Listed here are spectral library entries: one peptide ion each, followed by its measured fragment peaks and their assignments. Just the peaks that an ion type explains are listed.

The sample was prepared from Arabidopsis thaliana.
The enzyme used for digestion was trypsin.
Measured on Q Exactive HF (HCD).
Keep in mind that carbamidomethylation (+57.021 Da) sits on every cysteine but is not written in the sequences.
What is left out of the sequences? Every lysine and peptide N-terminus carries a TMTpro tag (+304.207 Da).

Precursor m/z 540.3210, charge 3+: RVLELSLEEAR
102.0555 0.704 "immonium E"
112.0874 0.169 "immonium R-NH3"
158.0926 0.297 "y1-NH3"
175.1193 0.639 "y1"
229.1297 0.170 "y2-NH3"
231.1622 0.114 "b1^2+"
246.1565 1.000 "y2"
305.2143 0.283 "tag ion"
375.1986 0.204 "y3"
401.7594 0.146 "b4^2+"
501.8183 0.196 "b6^2+"
543.3578 0.278 "b2-NH3"
558.3591 0.110 "b7^2+"
617.3259 0.118 "y5"
622.8812 0.267 "b8^2+"
656.4412 0.145 "b3-NH3"
687.4012 0.164 "b9^2+"
704.3575 0.377 "y6"
785.4837 0.133 "b4-NH3"
817.4404 0.303 "y7"
946.4846 0.179 "y8"
1158.6379 0.217 "y10"
Reliability: very strong

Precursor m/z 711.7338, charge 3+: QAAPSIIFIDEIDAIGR
102.0553 0.141 "immonium E"
112.0872 0.136 "immonium R-NH3"
120.0810 0.359 "immonium F"
158.0925 0.261 "y1-NH3"
175.1190 1.000 "y1"
305.2139 0.533 "tag ion"
416.2603 0.236 "y4"
504.3107 0.232 "b2"
575.3466 0.546 "b3"
741.4198 0.243 "b5-H2O"
759.4294 0.222 "b5"
773.4189 0.167 "y7"
872.5145 0.262 "b6"
888.4398 0.270 "y8"
1001.5246 0.167 "y9"
1148.5890 0.183 "y10"
Reliability: very strong